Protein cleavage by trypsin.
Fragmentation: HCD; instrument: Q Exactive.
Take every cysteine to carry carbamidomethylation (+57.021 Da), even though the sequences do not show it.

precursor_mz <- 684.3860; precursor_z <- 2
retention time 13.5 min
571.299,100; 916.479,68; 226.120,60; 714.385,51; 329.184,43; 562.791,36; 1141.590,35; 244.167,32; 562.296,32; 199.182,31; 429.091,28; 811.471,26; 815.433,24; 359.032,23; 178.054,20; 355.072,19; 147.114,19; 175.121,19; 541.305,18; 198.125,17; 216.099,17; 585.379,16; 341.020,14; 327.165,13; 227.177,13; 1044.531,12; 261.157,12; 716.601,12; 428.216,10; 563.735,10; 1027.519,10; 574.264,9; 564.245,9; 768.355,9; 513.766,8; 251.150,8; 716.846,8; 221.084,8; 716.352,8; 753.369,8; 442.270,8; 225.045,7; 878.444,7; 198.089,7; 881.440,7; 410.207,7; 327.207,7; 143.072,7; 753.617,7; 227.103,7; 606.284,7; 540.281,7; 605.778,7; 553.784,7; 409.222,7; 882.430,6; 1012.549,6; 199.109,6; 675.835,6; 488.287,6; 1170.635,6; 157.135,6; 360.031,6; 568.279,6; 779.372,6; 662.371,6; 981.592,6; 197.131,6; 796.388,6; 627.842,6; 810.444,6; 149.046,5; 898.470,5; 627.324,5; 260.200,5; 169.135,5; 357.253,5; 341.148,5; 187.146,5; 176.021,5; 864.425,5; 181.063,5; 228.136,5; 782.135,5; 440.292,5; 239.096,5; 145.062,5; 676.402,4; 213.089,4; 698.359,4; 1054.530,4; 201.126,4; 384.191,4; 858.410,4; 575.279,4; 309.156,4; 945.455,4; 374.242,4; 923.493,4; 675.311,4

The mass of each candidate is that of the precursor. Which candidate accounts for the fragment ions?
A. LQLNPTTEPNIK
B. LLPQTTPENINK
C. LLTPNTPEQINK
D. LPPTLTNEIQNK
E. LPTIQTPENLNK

Chosen: B (LLPQTTPENINK). Count of matched b and y ions: 4 for A, 12 for B, 7 for C, 3 for D and 7 for E.

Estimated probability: 0.99
Peak identities: y1 147.11, y2 261.16, y3 374.24, y4 488.29, y6 714.39, y7 815.43, y8 916.48, y9 1044.53, y10 1141.59, y10^2 571.30, y11^2 627.84, b2 227.18, y8-18 898.47, y9-17 1027.52, y9-18^2 513.77, y10-18^2 562.30, y10-17^2 562.79, a2 199.18, internal-PEN 341.15, internal-PQTT 428.22, internal-PENIN 568.28